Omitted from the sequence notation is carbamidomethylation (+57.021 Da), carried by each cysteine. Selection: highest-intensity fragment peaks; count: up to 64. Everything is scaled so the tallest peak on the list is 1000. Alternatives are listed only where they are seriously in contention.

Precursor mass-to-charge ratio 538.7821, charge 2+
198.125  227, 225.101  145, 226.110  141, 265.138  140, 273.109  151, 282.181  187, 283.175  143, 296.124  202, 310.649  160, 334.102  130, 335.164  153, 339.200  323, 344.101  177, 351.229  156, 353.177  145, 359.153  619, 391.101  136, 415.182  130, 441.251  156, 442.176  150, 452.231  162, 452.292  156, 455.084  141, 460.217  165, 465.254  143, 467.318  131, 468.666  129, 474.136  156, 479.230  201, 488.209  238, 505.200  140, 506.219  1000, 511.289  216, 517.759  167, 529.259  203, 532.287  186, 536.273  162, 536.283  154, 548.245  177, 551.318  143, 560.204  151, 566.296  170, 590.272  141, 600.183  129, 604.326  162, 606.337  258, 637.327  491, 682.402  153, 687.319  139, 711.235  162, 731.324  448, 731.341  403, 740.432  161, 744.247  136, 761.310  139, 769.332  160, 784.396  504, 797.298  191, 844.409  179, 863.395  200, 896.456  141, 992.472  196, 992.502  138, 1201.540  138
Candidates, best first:
  TQEFPQILT	85%
Modified residues: none; Calculated monoisotopic mass: 1075.5550 Da; Precursor mass error: -4.9 ppm; Source protein: Endoplasmic reticulum aminopeptidase 1 (ERAP1, Q9NZ08); Measured neutral mass: 1075.550 Da; Cleavage: one end was not made by the enzyme; Order taken from the database: T1-E3, P5-Q6, L8-T9
Identified fragments:
198.125  227 <?>, 225.101  145 <?>, 226.110  141 <?>, 265.138  140 <?>, 273.109  151 <?>, 282.181  187 <?>, 283.175  143 <?>, 296.124  202 <?>, 310.649  160 <?>, 334.102  130 <?>, 335.164  153 <?>, 339.200  323 <?>, 344.101  177 <?>, 351.229  156 <?>, 353.177  145 <?>, 359.153  619 <b3>, 391.101  136 <?>, 415.182  130 <?>, 441.251  156 <?>, 442.176  150 <?>, 452.231  162 <?>, 452.292  156 <?>, 455.084  141 <?>, 460.217  165 <?>, 465.254  143 <?>, 467.318  131 <?>, 468.666  129 <?>, 474.136  156 <?>, 479.230  201 <?>, 488.209  238 <b4-H2O>, 505.200  140 <?>, 506.219  1000 <b4>, 511.289  216 <?>, 517.759  167 <?>, 529.259  203 <?>, 532.287  186 <?>, 536.273  162 <?>, 536.283  154 <?>, 548.245  177 <?>, 551.318  143 <?>, 560.204  151 <?>, 566.296  170 <?>, 590.272  141 <?>, 600.183  129 <?>, 604.326  162 <?>, 606.337  258 <?>, 637.327  491 <?>, 682.402  153 <?>, 687.319  139 <?>, 711.235  162 <?>, 731.324  448 <?>, 731.341  403 <b6>, 740.432  161 <?>, 744.247  136 <?>, 761.310  139 <?>, 769.332  160 <?>, 784.396  504 <?>, 797.298  191 <?>, 844.409  179 <b7>, 863.395  200 <?>, 896.456  141 <?>, 992.472  196 <?>, 992.502  138 <?>, 1201.540  138 <?>

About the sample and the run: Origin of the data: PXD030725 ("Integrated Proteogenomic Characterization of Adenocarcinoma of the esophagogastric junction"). The sample analysed here came from Homo sapiens. Proteomic and phosphoproteomic profiling of esophagogastric junction adenocarcinoma tumors and paired normal adjacent tissues from patients. The design supports tumor versus normal adjacent tissue comparisons and comparison of proteomic subtypes among tumors. Recorded for this sample: material: esophagogastric junction tissue. The proteins were cleaved with trypsin. Analysis was carried out on autoflex.